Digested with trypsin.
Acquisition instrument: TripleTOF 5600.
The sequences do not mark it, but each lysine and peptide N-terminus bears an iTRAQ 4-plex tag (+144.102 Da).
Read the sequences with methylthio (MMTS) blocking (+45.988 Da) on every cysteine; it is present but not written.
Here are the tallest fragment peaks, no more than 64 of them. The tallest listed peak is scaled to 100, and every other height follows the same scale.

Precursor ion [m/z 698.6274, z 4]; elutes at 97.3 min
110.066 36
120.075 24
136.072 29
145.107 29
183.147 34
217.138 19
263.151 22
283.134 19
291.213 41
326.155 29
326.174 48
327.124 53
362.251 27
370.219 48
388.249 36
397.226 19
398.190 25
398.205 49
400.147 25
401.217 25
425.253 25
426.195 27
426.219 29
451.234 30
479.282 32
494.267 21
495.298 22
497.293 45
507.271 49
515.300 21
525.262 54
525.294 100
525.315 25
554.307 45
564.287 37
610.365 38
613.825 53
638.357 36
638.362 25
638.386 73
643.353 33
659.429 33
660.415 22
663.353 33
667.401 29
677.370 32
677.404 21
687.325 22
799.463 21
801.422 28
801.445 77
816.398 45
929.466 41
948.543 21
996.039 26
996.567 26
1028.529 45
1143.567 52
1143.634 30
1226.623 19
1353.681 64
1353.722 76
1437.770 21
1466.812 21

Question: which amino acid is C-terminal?
Arginine, i.e. R.

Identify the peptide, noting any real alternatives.
#1 VGSHIYPGDGVVLPLDVLCLHLER [99%]

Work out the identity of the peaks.
b4(2+) 263.151 | int. PLD 326.174 | b3-H2O 370.219 | int. CLH 400.147 | b6(2+) 401.217 | b4-H2O 507.271 | b4 525.294 | y4 554.307 | b10(2+) 564.287 | b11(2+) 613.825 | b5 638.386 | b12(2+) 663.353 | y5 667.401 | y11(2+) 677.370 | int. PLDVLC 687.325 | b6 801.445 | y6 816.398 | y7 929.466 | y18(2+) 996.039 | y8 1028.529 | y9 1143.567 | b11 1226.623 | y11 1353.722 | y12 1466.812

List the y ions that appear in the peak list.
y4, y5, y6, y7, y8, y9, y11, y12 and y18.

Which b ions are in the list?
b4, b5, b6, b10, b11 and b12.